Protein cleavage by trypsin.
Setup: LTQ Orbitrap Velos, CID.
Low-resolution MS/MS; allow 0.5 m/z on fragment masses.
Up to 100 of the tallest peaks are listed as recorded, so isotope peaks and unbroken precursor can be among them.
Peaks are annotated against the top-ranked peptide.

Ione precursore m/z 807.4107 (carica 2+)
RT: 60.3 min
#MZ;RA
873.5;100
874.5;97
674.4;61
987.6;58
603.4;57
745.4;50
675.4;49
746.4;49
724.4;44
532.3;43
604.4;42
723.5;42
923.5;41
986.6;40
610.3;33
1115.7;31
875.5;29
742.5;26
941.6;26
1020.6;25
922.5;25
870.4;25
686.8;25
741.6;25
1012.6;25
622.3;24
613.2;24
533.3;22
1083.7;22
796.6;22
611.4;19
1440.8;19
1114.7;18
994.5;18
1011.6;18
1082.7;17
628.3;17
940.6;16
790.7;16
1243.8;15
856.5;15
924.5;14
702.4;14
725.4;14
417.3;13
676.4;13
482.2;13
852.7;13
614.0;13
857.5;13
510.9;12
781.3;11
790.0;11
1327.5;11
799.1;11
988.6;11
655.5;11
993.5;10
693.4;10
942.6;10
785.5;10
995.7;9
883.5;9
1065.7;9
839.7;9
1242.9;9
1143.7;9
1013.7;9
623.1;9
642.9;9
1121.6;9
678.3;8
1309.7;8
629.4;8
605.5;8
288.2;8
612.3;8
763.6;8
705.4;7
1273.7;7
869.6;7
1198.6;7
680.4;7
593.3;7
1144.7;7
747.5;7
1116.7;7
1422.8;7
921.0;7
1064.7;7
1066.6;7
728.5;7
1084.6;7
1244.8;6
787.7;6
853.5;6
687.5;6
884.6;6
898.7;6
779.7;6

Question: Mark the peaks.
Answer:
| m/z | ion |
|---|---|
| 288.2 | y2 +LR |
| 417.3 | y3 +E |
| 532.3 | y4 +D |
| 603.4 | y5 +A |
| 674.4 | y6 +A |
| 745.4 | y7 +A |
| 873.5 | y8 +Q |
| 986.6 | y9 +I |
| 1114.7 | y10 +Q |
| 628.3 | b5 |
| 741.6 | b6 +I |
| 869.6 | b7 +Q |
| 940.6 | b8 +A |
| 1011.6 | b9 +A |
| 1082.7 | b10 +A |
| 728.5 | y7-NH3 |
| 482.2 | b4-H2O |
| 610.3 | b5-H2O |
| 723.5 | b6-H2O |
| 724.4 | b6-NH3 |
| 922.5 | b8-H2O |
| 923.5 | b8-NH3 |
| 993.5 | b9-H2O |
| 994.5 | b9-NH3 |
| 1064.7 | b10-H2O |
| 1309.7 | b12-NH3 |
| 1422.8 | b13-NH3 |
| 629.4 | b5 13C |
| 725.4 | b6-NH3 13C |
| 924.5 | b8-NH3 13C |
| 995.7 | b9-NH3 13C |

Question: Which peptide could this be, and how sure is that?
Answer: {"ELEQQIQAAADELR": 0.99}

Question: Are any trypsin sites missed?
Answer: No.

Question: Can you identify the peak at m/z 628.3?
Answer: m/z: 628.3 | Ion: b5 | Description: the first 5 residues (ELEQQ), charge 1+

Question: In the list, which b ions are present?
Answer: b5, b6, b7, b8, b9 and b10.

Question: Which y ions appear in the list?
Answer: y2, y3, y4, y5, y6, y7, y8, y9 and y10.